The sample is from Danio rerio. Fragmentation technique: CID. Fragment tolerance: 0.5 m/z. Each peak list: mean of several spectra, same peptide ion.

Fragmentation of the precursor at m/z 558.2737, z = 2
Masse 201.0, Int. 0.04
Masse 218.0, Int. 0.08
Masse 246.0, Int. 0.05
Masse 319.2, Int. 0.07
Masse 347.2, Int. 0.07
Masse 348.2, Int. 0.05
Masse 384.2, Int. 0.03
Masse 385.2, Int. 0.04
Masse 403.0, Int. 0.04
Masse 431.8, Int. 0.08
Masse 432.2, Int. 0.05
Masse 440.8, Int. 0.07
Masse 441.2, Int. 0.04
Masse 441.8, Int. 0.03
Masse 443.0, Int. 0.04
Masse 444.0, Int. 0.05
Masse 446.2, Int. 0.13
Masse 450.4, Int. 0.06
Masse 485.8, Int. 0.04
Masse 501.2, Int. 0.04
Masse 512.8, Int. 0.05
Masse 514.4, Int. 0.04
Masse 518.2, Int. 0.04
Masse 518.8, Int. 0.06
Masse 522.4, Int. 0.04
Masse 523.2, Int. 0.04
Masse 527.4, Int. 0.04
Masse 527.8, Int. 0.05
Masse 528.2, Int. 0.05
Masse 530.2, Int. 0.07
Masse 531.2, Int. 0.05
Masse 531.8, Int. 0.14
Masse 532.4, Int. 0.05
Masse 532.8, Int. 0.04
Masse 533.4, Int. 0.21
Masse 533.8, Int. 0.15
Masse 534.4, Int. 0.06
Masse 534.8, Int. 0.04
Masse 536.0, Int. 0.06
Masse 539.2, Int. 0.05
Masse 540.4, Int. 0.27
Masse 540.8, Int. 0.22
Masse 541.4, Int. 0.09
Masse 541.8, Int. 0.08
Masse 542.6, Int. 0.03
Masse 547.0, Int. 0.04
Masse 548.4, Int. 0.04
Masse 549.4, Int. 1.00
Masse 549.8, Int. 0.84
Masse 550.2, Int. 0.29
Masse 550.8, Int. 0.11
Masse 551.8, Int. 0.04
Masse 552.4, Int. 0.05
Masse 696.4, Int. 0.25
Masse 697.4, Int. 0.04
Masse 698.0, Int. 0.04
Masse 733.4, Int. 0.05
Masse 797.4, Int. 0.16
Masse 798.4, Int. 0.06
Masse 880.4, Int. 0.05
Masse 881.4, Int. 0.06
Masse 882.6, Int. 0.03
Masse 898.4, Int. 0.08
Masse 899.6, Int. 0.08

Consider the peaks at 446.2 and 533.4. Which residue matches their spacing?
The two peaks differ by 87.2; this matches serine (S), residue mass 87.0.

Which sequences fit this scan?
{"C(cam)GTTYSVTVK": "almost certain"}

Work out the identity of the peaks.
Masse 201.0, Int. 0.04 n/a
Masse 218.0, Int. 0.08 b2
Masse 246.0, Int. 0.05 n/a
Masse 319.2, Int. 0.07 b3
Masse 347.2, Int. 0.07 y3
Masse 348.2, Int. 0.05 n/a
Masse 384.2, Int. 0.03 n/a
Masse 385.2, Int. 0.04 n/a
Masse 403.0, Int. 0.04 n/a
Masse 431.8, Int. 0.08 n/a
Masse 432.2, Int. 0.05 n/a
Masse 440.8, Int. 0.07 n/a
Masse 441.2, Int. 0.04 n/a
Masse 441.8, Int. 0.03 n/a
Masse 443.0, Int. 0.04 n/a
Masse 444.0, Int. 0.05 n/a
Masse 446.2, Int. 0.13 y4
Masse 450.4, Int. 0.06 n/a
Masse 485.8, Int. 0.04 n/a
Masse 501.2, Int. 0.04 n/a
Masse 512.8, Int. 0.05 n/a
Masse 514.4, Int. 0.04 n/a
Masse 518.2, Int. 0.04 n/a
Masse 518.8, Int. 0.06 n/a
Masse 522.4, Int. 0.04 n/a
Masse 523.2, Int. 0.04 n/a
Masse 527.4, Int. 0.04 n/a
Masse 527.8, Int. 0.05 n/a
Masse 528.2, Int. 0.05 n/a
Masse 530.2, Int. 0.07 n/a
Masse 531.2, Int. 0.05 n/a
Masse 531.8, Int. 0.14 n/a
Masse 532.4, Int. 0.05 n/a
Masse 532.8, Int. 0.04 n/a
Masse 533.4, Int. 0.21 y5
Masse 533.8, Int. 0.15 n/a
Masse 534.4, Int. 0.06 n/a
Masse 534.8, Int. 0.04 n/a
Masse 536.0, Int. 0.06 n/a
Masse 539.2, Int. 0.05 n/a
Masse 540.4, Int. 0.27 n/a
Masse 540.8, Int. 0.22 n/a
Masse 541.4, Int. 0.09 n/a
Masse 541.8, Int. 0.08 n/a
Masse 542.6, Int. 0.03 n/a
Masse 547.0, Int. 0.04 n/a
Masse 548.4, Int. 0.04 n/a
Masse 549.4, Int. 1.00 prec-H2O²⁺
Masse 549.8, Int. 0.84 n/a
Masse 550.2, Int. 0.29 n/a
Masse 550.8, Int. 0.11 n/a
Masse 551.8, Int. 0.04 n/a
Masse 552.4, Int. 0.05 n/a
Masse 696.4, Int. 0.25 y6
Masse 697.4, Int. 0.04 y6 isotope
Masse 698.0, Int. 0.04 n/a
Masse 733.4, Int. 0.05 n/a
Masse 797.4, Int. 0.16 y7
Masse 798.4, Int. 0.06 y7 isotope
Masse 880.4, Int. 0.05 y8-H2O
Masse 881.4, Int. 0.06 y8-NH3
Masse 882.6, Int. 0.03 y8-NH3 isotope
Masse 898.4, Int. 0.08 y8
Masse 899.6, Int. 0.08 n/a

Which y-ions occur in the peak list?
y3, y4, y5, y6, y7 and y8.

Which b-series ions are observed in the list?
b2 and b3.